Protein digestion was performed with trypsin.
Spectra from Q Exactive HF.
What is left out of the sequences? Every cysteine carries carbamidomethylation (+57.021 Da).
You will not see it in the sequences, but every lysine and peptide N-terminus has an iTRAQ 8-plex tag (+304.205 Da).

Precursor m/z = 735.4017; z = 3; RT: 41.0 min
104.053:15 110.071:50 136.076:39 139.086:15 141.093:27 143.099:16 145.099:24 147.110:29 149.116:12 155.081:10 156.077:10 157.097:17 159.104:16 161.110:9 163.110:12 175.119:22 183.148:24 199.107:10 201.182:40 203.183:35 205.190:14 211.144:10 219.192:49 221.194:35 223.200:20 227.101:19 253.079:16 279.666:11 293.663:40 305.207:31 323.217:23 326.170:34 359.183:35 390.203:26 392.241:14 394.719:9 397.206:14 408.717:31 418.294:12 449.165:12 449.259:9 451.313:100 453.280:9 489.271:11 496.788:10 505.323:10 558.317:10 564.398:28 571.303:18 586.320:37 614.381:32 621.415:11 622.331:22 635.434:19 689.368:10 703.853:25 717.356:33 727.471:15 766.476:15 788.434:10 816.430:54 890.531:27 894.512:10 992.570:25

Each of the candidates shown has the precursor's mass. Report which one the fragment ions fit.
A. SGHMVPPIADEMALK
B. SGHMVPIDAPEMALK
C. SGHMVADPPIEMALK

B (SGHMVPIDAPEMALK). Matching b and y ions: 12 for A, 15 for B and 12 for C.

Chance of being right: 99%
Labelled peaks: imm M (104.053), imm H (110.071), b3(2+) (293.663), internal PID (326.170), b4(2+) (359.183), b1 (392.241), internal PIDA (397.206), b5(2+) (408.717), b2 (449.259), y1 (451.313), y6(2+) (496.788), a3 (558.317), y2 (564.398), b8(2+) (571.303), b3 (586.320), y3 (635.434), a4 (689.368), b4 (717.356), y4 (766.476), a5 (788.434), b5 (816.430), y6 (992.570)